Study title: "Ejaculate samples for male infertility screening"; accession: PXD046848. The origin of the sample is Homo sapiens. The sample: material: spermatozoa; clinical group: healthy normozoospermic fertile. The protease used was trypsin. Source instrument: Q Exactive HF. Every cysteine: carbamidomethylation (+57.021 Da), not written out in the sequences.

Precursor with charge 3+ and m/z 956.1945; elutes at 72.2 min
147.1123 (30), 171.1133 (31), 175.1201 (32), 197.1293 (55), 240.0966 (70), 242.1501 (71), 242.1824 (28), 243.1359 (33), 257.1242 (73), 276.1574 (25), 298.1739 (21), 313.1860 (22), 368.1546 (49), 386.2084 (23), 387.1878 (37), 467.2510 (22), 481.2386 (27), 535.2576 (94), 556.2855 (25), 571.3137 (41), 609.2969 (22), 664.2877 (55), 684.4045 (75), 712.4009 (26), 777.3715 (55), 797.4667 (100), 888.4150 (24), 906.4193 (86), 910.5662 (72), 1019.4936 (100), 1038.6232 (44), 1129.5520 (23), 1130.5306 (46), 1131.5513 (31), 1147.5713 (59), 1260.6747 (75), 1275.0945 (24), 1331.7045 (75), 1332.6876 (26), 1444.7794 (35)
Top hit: LKAEELLLQQQQLALQLELEMQEK
Match probability: 0.99
Other candidates: none in contention
Formula: C126H216N32O41S; Calculated monoisotopic mass: 2865.5521 Da; Precursor error: +3.3 ppm; Matched intensity: 75%; Bonds covered: 17 of 23; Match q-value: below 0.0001; Source protein: DPY30 domain-containing protein 1 (DYDC1, Q8WWB3); Location: 74-97; Taxon: Homo sapiens
Peak assignments:
147.1123  y1
242.1501  internal-LQ
242.1824  b2
243.1359  internal-EL
257.1242  internal-QQ
276.1574  y2
313.1860  internal-QLA
386.2084  y3-H2O
387.1878  y3-NH3
535.2576  y4
571.3137  b5
664.2877  y5
684.4045  b6
777.3715  y6
797.4667  b7
888.4150  y7-H2O
906.4193  y7
910.5662  b8
1019.4936  y8
1038.6232  b9
1129.5520  y9-H2O
1130.5306  y9-NH3
1147.5713  y9
1260.6747  y10
1331.7045  y11
1444.7794  y12